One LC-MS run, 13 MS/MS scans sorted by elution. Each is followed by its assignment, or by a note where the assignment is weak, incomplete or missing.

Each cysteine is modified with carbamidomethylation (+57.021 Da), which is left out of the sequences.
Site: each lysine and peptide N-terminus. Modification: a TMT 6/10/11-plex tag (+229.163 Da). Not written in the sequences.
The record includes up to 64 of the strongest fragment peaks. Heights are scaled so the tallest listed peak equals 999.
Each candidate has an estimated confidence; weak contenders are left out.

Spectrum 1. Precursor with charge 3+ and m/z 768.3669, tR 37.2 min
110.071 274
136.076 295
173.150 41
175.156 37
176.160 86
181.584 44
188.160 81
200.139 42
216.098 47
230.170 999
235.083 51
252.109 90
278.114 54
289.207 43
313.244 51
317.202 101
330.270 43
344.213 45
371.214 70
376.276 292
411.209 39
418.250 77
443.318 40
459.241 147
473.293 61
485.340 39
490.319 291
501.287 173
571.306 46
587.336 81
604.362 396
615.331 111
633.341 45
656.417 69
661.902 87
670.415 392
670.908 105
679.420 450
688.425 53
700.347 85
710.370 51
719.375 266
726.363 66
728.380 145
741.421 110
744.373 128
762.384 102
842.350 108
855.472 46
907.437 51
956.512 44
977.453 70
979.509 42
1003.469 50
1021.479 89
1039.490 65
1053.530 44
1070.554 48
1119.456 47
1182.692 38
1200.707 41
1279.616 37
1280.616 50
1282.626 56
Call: STT[Phospho]NEYNINTNHNNK picked at isotope +1
Estimated probability: 95%
Fragment matches: H immonium (110.071), Y immonium (136.076), NT internal (216.098), whole tag (230.170), NH internal (252.109), YN internal (278.114), a1 (289.207), b1 (317.202), y4++ (371.214), y1 (376.276), b2 (418.250), y2-NH3 (473.293), y2 (490.319), b3-H3PO4 (501.287), y3-NH3 (587.336), y3 (604.362), b4-H3PO4 (615.331), y4 (741.421), b5-H3PO4 (744.373), b5 (842.350), y5 (855.472), b6-H3PO4 (907.437), y6 (956.512), b7-H3PO4 (1021.479), y7-NH3 (1053.530), y7 (1070.554), b7 (1119.456)

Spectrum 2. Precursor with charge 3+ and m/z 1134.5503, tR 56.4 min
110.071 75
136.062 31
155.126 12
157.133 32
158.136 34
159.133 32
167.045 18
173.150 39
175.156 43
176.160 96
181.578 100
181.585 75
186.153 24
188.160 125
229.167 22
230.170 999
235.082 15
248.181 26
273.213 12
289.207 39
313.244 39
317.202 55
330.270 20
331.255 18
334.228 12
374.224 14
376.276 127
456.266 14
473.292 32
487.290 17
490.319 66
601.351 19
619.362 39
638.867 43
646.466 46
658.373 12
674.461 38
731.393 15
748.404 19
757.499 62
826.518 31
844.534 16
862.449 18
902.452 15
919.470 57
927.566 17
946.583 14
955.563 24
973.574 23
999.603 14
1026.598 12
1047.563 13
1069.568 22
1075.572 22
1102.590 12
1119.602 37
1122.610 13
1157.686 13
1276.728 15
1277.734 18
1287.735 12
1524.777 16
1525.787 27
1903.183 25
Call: SKT[Phospho]SEALES[Phospho]TENNDKGNEENK picked at isotope +1
Estimated probability: 45%
Competing matches: SKT[Phospho]SEALEST[Phospho]ENNDKGNEENK picked at isotope +1 (25%); SKTS[Phospho]EALES[Phospho]TENNDKGNEENK picked at isotope +1 (15%); SKTS[Phospho]EALEST[Phospho]ENNDKGNEENK picked at isotope +1 (10%)
The peaks do not settle the modification site.
Fragment matches under the best match: whole tag (230.170), a1 (289.207), b1 (317.202), y1 (376.276), y2-NH3 (473.292), b5-H3PO4++ (487.290), y2 (490.319), y3-H2O (601.351), y3 (619.362), y7++ (638.867), a2 (646.466), KGNE internal (658.373), b2 (674.461), y4 (748.404), b3-H3PO4 (757.499), b4-H3PO4 (844.534), y5 (862.449), y6 (919.470), b5-H3PO4 (973.574), b7-H3PO4 (1157.686), y7 (1276.728), y7 iso1 (1277.734)

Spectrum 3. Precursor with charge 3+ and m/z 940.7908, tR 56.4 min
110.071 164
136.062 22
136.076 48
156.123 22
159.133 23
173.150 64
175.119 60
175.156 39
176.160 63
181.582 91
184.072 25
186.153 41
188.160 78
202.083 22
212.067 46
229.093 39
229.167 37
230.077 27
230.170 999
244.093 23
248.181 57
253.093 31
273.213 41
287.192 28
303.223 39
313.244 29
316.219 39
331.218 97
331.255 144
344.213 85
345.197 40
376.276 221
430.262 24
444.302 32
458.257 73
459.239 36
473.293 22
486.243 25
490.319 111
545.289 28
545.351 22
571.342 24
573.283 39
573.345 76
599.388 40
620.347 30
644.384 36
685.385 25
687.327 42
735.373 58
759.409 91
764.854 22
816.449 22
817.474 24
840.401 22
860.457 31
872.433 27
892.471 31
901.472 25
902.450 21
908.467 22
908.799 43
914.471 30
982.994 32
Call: TIEAN[Deamidated]T[Phospho]SNRNSYDQVNNVNK
Estimated probability: 65%
Competing matches: another sequence or form (35%)
Fragment matches: Y immonium (136.076), whole tag (230.170), a1 (303.223), b1 (331.218), y1 (376.276), b2 (444.302), y2-NH3 (473.293), y2 (490.319), a3 (545.351), b3 (573.345), b4 (644.384), b5 (759.409), y5 (817.474)

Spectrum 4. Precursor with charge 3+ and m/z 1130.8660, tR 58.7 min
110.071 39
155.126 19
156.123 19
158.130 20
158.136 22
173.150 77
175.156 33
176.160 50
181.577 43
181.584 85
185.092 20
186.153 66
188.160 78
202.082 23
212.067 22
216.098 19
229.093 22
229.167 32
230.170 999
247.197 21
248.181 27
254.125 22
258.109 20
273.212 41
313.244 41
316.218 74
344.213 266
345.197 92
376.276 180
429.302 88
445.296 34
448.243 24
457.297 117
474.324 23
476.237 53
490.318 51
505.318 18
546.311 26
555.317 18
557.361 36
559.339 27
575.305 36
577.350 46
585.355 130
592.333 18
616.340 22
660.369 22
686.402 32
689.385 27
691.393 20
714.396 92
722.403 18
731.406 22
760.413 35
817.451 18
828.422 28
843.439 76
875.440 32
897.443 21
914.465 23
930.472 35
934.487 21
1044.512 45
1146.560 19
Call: NLQEESNTTEQTS[Phospho]SLSKDS[Phospho]NSNK picked at isotope +2
Estimated probability: 20%
Competing matches: NLQEESNTTEQTSS[Phospho]LSKDS[Phospho]NSNK picked at isotope +2 (20%); NLQEESNTT[Phospho]EQTSSLSKDS[Phospho]NSNK picked at isotope +2 (15%); NLQEESNT[Phospho]TEQTSSLSKDS[Phospho]NSNK picked at isotope +2 (15%); another sequence or form (30%)
The peaks do not settle the modification site.
Fragment matches under the best match: whole tag (230.170), a1 (316.218), b1 (344.213), y1 (376.276), a2 (429.302), b2 (457.297), y2 (490.318), a3 (557.361), y3-H2O (559.339), y3 (577.350), b3 (585.355), y8-H3PO4++ (660.369), a4 (686.402), y4 (691.393), b4 (714.396), y5-H3PO4 (760.413), b5 (843.439), y6-H3PO4 (875.440), b6 (930.472), b7 (1044.512)

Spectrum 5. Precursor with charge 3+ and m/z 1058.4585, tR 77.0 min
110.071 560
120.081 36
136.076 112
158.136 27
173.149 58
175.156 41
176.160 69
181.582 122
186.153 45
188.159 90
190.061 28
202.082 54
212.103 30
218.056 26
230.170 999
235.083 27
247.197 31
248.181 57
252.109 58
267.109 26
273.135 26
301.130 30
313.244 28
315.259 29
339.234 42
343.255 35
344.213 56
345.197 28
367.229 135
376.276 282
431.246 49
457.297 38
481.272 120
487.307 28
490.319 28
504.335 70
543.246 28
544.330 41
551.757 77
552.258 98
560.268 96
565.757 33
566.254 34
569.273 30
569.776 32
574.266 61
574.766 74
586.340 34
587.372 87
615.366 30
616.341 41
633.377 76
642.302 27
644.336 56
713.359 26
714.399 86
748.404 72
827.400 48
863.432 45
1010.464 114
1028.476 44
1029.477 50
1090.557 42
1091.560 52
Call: HNYS[Phospho]NSNHY[Phospho]FNSNINLDDEQK picked at isotope +2
Estimated probability: 25%
Competing matches: HNYSNSNHY[Phospho]FNS[Phospho]NINLDDEQK picked at isotope +2 (25%); HNYS[Phospho]NSNHYFNS[Phospho]NINLDDEQK picked at isotope +2 (20%); HNYSNS[Phospho]NHY[Phospho]FNSNINLDDEQK picked at isotope +2 (15%); another sequence or form (15%)
The peaks do not settle the modification site.
Fragment matches under the best match: H immonium (110.071), F immonium (120.081), Y immonium (136.076), whole tag (230.170), a1 (339.234), b1 (367.229), y1 (376.276), b2 (481.272), y2-NH3 (487.307), y2 (504.335), y3-H2O (615.366), a3 (616.341), y3 (633.377), b3 (644.336), b4-H3PO4 (713.359), y4 (748.404), b5-H3PO4 (827.400), y5 (863.432), b7-H3PO4 (1028.476), b7-H3PO4 iso1 (1029.477), y7 (1090.557), y7 iso1 (1091.560)

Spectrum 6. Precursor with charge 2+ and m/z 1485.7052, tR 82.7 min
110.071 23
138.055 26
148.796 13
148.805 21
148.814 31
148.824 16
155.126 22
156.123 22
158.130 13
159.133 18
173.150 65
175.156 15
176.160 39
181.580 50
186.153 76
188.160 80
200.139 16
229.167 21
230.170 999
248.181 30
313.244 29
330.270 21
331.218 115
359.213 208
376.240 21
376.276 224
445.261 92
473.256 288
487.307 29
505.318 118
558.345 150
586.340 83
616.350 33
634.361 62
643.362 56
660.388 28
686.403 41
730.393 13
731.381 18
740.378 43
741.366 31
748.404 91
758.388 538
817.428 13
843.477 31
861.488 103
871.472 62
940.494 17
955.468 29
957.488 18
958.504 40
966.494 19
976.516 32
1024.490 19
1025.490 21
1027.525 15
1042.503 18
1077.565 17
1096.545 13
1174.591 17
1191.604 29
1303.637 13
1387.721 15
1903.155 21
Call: ENIGDISS[Phospho]S[Phospho]KENTDINEEK picked at isotope +1
Estimated probability: 90%
Competing matches: ENIGDIS[Phospho]SS[Phospho]KENTDINEEK picked at isotope +1 (5%)
The peaks do not settle the modification site.
Fragment matches under the best match: whole tag (230.170), a1 (331.218), b1 (359.213), y1 (376.276), a2 (445.261), b2 (473.256), y2-H2O (487.307), y2 (505.318), a3 (558.345), b3 (586.340), y3-H2O (616.350), y3 (634.361), b4 (643.362), y4-H2O (730.393), y4-NH3 (731.381), b5-H2O (740.378), b5-NH3 (741.366), y4 (748.404), b5 (758.388), y5-H2O (843.477), y5 (861.488), b6 (871.472), b7-H2O (940.494), b7 (958.504), y6 (976.516), b8-H3PO4 (1027.525), y7 (1077.565), y8 (1191.604)

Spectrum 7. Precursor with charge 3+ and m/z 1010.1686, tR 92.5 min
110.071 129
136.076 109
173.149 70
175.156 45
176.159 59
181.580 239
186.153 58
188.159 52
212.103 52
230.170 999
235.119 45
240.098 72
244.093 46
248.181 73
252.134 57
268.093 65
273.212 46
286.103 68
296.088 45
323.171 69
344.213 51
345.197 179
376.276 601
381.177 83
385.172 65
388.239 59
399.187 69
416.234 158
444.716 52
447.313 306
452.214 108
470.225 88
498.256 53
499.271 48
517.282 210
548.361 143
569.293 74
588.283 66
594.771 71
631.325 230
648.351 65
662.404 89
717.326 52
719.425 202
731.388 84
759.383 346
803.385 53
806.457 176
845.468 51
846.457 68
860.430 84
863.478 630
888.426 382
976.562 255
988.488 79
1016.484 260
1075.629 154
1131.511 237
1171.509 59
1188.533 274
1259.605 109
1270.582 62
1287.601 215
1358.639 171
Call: DATNQEQN[Deamidated]GVALS[Phospho]SEVVIGSGNTAK
Estimated probability: 90%
Fragment matches: whole tag (230.170), QN[Deamidated] internal (244.093), b1 (345.197), y1 (376.276), a2 (388.239), b2 (416.234), y2 (447.313), b3-H2O (499.271), b3 (517.282), y3 (548.361), b4 (631.325), y4 (662.404), y5 (719.425), a5 (731.388), b5 (759.383), y6 (806.457), y7-H2O (845.468), y7-NH3 (846.457), a6 (860.430), y7 (863.478), b6 (888.426), y8 (976.562), a7 (988.488), b7 (1016.484), y9 (1075.629), b8 (1131.511), b9-NH3 (1171.509), b9 (1188.533), a10 (1259.605), b10-NH3 (1270.582), b10 (1287.601), b11 (1358.639)

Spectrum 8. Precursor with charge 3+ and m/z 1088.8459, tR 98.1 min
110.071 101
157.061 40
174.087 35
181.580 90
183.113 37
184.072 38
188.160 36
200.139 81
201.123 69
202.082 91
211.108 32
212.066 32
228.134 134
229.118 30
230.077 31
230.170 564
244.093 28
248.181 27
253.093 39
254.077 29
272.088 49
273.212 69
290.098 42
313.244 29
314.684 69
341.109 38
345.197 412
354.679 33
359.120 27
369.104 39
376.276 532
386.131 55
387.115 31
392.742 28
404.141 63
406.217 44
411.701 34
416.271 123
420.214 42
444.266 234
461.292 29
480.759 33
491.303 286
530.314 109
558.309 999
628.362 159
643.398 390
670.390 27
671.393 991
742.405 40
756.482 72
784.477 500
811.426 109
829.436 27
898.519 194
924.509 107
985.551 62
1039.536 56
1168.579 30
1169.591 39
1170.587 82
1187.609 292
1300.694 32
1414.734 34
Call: DVNLINNM[Oxidation]N[Deamidated]SDMDFSDDMLLENTK picked at isotope +1
Estimated probability: 25%
Competing matches: DVNLINNMNSDMDFSDDM[Oxidation]LLENTK picked at isotope +2 (10%); DVNLINNM[Oxidation]NSDMDFSDDMLLEN[Deamidated]TK picked at isotope +1 (10%); DVNLINN[Deamidated]M[Oxidation]NSDMDFSDDMLLENTK picked at isotope +1 (10%); another sequence or form (45%)
Fragment matches under the best match: NL-CO internal (200.139), NL internal (228.134), whole tag (230.170), EN internal (244.093), b1 (345.197), y1 (376.276), a2 (416.271), b2 (444.266), a3 (530.314), b3 (558.309), a4 (643.398), b4 (671.393), a5 (756.482), b5 (784.477), b6 (898.519)

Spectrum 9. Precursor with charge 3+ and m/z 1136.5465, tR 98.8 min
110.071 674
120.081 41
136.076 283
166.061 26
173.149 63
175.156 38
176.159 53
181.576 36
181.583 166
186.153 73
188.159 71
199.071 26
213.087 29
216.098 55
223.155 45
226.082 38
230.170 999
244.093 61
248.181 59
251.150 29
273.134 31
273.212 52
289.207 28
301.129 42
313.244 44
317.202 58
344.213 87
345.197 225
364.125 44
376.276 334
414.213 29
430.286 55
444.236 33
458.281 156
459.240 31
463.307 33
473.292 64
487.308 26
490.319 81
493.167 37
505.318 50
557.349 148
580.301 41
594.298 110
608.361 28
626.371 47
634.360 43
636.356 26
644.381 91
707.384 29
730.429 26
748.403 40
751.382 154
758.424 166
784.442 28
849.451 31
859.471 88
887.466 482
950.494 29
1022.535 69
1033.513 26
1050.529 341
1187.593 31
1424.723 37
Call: DIVSNEYHILVNTDEEENNTTNEEK
Estimated probability: 90%
Fragment matches: H immonium (110.071), Y immonium (136.076), NT internal (216.098), HI-CO internal (223.155), NE-H2O internal (226.082), whole tag (230.170), NE internal (244.093), HI internal (251.150), YH-CO internal (273.134), YH internal (301.129), a1 (317.202), b1 (345.197), y1 (376.276), YHI internal (414.213), a2 (430.286), b2 (458.281), y2-H2O (487.308), y2 (505.318), b3 (557.349), b8++ (594.298), b4-H2O (626.371), y3 (634.360), b4 (644.381), b10++ (707.384), a5 (730.429), y4 (748.403), b5 (758.424), y5 (849.451), a6 (859.471), b6 (887.466), y6 (950.494), a7 (1022.535), b7 (1050.529), b8 (1187.593)

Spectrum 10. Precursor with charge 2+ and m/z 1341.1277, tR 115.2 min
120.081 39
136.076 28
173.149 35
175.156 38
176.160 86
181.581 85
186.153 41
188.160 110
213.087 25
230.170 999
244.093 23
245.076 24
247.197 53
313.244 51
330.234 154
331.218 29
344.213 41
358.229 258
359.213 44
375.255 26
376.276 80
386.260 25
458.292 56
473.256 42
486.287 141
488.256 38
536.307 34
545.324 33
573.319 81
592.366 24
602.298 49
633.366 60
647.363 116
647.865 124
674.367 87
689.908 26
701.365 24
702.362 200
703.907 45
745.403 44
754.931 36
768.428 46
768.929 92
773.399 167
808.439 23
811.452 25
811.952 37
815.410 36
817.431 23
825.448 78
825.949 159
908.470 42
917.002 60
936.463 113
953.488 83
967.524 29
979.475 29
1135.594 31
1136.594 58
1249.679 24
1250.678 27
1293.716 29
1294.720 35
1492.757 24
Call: NEEVNY[Phospho]IINEVDSSNDCK picked at isotope +1
Estimated probability: 25%
Competing matches: NEEVNYIINEVDS[Phospho]SNDCK picked at isotope +1 (20%); NEEVNYIINEVDSS[Phospho]NDCK picked at isotope +1 (15%); another sequence or form (40%)
The peaks do not settle the modification site.
Fragment matches under the best match: Y immonium (136.076), whole tag (230.170), b1 (344.213), y1 (376.276), b2 (473.256), y2 (536.307), b3 (602.298), b4 (701.365), b4 iso1 (702.362), b5 (815.410)

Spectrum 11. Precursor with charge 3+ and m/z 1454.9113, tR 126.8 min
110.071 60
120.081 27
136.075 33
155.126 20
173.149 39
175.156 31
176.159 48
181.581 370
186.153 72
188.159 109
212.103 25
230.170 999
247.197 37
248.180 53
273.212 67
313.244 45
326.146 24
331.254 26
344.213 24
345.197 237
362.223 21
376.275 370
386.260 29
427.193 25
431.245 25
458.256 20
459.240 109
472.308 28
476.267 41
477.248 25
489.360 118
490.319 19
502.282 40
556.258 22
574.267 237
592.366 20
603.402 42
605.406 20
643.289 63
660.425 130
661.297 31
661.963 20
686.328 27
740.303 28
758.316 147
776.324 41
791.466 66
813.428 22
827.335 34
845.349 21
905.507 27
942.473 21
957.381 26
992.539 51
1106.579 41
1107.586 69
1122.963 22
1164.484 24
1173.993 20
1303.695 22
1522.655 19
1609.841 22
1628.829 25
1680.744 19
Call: DNDSDS[Phospho]EES[Phospho]DDEEEKNT[Phospho]PNNT[Phospho]INSNMGNLK
Estimated probability: 80%
Competing matches: another sequence or form (20%)
Fragment matches: whole tag (230.170), PNN internal (326.146), b1 (345.197), y1 (376.275), a2 (431.245), b2 (459.240), y2 (489.360), b3-H2O (556.258), b3 (574.267), y3 (603.402), b4-H2O (643.289), y4 (660.425), b4 (661.297), b5-H2O (758.316), b5 (776.324), y5 (791.466), b6-H3PO4 (845.349), y6 (905.507), y7 (992.539), y8 (1106.579)

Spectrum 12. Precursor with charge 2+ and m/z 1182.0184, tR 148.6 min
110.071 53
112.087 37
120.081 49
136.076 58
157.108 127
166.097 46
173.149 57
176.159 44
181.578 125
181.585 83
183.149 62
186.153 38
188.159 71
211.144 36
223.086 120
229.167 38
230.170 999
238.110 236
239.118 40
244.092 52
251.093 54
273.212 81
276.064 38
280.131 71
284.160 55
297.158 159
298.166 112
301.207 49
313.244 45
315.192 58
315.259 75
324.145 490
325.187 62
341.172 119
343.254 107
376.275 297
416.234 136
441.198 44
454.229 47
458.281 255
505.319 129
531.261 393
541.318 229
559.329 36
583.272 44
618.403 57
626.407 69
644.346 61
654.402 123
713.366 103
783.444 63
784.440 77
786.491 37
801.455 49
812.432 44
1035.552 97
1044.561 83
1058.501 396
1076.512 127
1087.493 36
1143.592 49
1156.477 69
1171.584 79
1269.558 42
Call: ADDIS[Phospho]VCDT[Phospho]IS[Phospho]VIEK
Estimated probability: 98%
Fragment matches: whole tag (230.170), a1 (273.212), b1 (301.207), y1 (376.275), b2 (416.234), y2 (505.319), b3 (531.261), y3 (618.403), b4 (644.346), b5-H3PO4 (713.366), y5-H3PO4 (786.491), b6-H3PO4 (812.432), b8-H3PO4 (1087.493)

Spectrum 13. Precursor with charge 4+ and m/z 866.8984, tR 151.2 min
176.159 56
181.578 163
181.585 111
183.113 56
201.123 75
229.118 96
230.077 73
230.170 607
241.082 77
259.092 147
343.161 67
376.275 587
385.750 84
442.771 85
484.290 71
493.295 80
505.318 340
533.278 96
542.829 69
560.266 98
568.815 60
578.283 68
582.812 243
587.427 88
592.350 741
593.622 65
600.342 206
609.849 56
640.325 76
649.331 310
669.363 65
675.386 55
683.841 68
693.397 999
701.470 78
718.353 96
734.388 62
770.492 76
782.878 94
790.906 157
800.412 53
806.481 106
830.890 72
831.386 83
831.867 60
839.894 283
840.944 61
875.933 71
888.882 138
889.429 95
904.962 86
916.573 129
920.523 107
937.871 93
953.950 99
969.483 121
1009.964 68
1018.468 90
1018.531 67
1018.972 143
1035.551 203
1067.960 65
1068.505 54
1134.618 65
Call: KNS[Phospho]NTVDS[Phospho]S[Phospho]ENVEEVVDNLTSEK
Estimated probability: 90%
Competing matches: KNS[Phospho]NT[Phospho]VDSS[Phospho]ENVEEVVDNLTSEK (5%)
The peaks do not settle the modification site.
Fragment matches under the best match: TV-H2O internal (183.113), TV internal (201.123), VE internal (229.118), DN internal (230.077), whole tag (230.170), EE-H2O internal (241.082), EE internal (259.092), ENV internal (343.161), y1 (376.275), b3-H3PO4++ (385.750), b4-H3PO4++ (442.771), b5-H3PO4++ (493.295), y2 (505.318), b5-H2O++ (533.278), b6-H3PO4++ (542.829), b6-H2O++ (582.812), b1 (587.427), y3 (592.350), b7-H3PO4++ (600.342), b7-H2O++ (640.325), b7++ (649.331), y4-H2O (675.386), b8-H3PO4++ (683.841), y4 (693.397), b2 (701.470), b3-H3PO4 (770.492), y5 (806.481), b10-H3PO4++ (831.867), b11-H3PO4++ (888.882), y6 (920.523), b11++ (937.871), y7-NH3 (1018.531), y7 (1035.551), y8 (1134.618)

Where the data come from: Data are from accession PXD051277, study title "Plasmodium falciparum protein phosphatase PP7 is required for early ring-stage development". Taxon: Plasmodium falciparum 3D7. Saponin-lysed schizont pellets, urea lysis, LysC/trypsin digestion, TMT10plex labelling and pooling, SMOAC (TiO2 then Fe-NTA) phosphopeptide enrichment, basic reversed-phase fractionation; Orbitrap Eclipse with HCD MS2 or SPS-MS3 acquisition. The sample: strain: 3D7 DiCre PP7-HA:loxP; material: schizonts (saponin-lysed parasite pellet); medium: RPMI 1640 with Albumax II in human erythrocytes; extract: SMOAC phosphopeptide enrichment, basic reversed-phase fractionation; tmt channels: vehicle (DMSO) vs rapamycin-induced PP7 disruption, 5 each; fraction: fraction 4. Digestion enzyme: trypsin. The instrument in this experiment was Orbitrap Eclipse; ions were fragmented by HCD.